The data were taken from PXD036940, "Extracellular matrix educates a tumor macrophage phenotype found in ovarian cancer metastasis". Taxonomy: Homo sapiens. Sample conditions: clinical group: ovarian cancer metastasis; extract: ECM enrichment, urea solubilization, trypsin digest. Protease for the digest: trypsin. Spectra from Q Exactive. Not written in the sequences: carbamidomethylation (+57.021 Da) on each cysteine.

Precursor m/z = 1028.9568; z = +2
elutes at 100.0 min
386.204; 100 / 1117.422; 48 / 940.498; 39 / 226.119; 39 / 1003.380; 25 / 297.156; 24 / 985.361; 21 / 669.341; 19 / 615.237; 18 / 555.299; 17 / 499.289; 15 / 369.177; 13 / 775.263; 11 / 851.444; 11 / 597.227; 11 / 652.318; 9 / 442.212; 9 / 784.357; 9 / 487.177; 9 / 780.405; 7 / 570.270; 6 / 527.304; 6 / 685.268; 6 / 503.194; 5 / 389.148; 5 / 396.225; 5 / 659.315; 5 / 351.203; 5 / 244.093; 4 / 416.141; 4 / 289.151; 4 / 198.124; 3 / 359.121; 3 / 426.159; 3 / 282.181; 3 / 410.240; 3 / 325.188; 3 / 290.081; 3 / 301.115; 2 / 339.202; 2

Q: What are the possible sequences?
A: GDQDAGACEVNPLACLPQAA, very strong

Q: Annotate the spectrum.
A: y3 +QAA 289.151; y4 +P 386.204; y5 +L 499.289; y6 +C 659.315; y9 +PLA 940.498; b3 +GDQ 301.115; b4 +D 416.141; b5 +A 487.177; b7 +GA 615.237; b8 +C 775.263; b10 +EV 1003.380; b11 +N 1117.422; y4-NH3 369.177; b7-H2O 597.227; b10-H2O 985.361; int. PQ-CO 198.124; int. PQ 226.119; int. DQ 244.093; int. PLA 282.181; int. CE 290.081; int. PQA 297.156; int. NPL 325.188; int. LPQ 339.202; int. DQD 359.121; int. CEV 389.148; int. NPLA 396.225; int. LPQA 410.240; int. PLAC 442.212; int. CEVN 503.194; int. PLACL 555.299

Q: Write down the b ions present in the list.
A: b3, b4, b5, b7, b8, b10 and b11.